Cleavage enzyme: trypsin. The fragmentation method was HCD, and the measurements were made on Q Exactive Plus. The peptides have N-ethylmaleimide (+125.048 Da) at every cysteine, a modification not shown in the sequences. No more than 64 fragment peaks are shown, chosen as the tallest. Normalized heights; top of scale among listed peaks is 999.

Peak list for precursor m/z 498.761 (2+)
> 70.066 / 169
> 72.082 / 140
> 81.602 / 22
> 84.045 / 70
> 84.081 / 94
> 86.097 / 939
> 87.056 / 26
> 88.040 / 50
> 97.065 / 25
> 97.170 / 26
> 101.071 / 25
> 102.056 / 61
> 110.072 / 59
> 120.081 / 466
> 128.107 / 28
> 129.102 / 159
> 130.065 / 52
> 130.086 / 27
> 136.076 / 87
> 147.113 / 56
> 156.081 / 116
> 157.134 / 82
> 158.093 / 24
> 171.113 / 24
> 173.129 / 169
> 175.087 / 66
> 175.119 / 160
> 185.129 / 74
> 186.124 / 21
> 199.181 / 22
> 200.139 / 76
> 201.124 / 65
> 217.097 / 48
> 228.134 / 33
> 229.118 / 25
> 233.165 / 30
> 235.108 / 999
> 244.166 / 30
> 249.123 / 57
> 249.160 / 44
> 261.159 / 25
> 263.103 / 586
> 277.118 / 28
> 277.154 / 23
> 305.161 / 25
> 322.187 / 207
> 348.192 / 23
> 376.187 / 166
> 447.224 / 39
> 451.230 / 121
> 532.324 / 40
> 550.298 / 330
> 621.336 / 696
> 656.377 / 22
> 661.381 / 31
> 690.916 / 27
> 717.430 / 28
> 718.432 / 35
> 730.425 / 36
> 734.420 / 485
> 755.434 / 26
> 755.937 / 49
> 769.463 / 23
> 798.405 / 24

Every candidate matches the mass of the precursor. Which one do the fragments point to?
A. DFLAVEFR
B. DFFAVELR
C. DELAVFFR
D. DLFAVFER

A, that is, DFLAVEFR. b and y ions with a match: 9 for A, 3 for B, 2 for C and 7 for D.

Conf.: confident, 99%
What each peak is: imm V 72.082 | imm E-H2O 84.045 | imm L/I 86.097 | a1 88.040 | imm E 102.056 | imm F 120.081 | int LA-CO 157.134 | y1-NH3 158.093 | int AV 171.113 | y1 175.119 | int LA 185.129 | int VE-CO 201.124 | int VE 229.118 | int FL-CO 233.165 | a2 235.108 | int EF-CO 249.123 | int FL 261.159 | b2 263.103 | int EF 277.118 | y2-NH3 305.161 | y2 322.187 | a3 348.192 | b3 376.187 | b4 447.224 | y3 451.230 | y4 550.298 | y5 621.336 | y6 734.420